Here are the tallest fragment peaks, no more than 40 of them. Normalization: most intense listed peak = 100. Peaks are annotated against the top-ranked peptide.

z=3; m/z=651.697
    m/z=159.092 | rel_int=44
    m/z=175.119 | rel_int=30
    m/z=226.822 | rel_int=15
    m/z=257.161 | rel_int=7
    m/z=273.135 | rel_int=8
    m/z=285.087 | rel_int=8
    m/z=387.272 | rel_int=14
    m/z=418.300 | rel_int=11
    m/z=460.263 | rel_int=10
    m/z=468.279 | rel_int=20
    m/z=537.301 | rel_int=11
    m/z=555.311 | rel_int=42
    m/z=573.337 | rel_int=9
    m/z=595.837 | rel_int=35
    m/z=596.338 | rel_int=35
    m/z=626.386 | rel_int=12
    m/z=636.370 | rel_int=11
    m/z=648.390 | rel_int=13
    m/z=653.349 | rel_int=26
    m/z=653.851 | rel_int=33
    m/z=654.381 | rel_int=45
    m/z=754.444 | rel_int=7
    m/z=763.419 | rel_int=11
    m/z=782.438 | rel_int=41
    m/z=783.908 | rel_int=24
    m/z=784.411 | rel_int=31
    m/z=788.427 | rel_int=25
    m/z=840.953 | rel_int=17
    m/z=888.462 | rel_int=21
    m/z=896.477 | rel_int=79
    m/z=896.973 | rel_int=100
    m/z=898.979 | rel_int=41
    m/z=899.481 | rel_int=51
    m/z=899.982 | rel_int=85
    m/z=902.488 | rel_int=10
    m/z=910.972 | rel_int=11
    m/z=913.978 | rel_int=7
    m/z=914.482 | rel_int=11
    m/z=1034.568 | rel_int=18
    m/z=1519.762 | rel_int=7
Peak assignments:
y10++ iso1: 596.338
y10++: 595.837
y11++ iso1: 653.851
b11++ iso1: 784.411
y1+: 175.119
y11++: 653.349
y7+: 788.427
b11++: 783.908
y9+: 1034.568
y3+: 387.272
b3+: 648.390
b1+: 418.300
b4+: 763.419
b5++: 460.263
b5-NH3+: 902.488
y5+: 573.337
y2-NH3+: 257.161
Rank 1: [+304.2071]-LTEDRFVSQGELVR [confident, 99%]
Modified residues: a TMTpro tag on the N-terminus; Explained intensity: 33%; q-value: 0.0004; Neutral mass: 1952.069 Da; Order not fixed by the main ion series: T2-E3, F6-V7, S8-Q9, G10-E11, L12-V13

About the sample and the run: Peptides were generated by digestion with trypsin. The measurements were made on Orbitrap Fusion Lumos.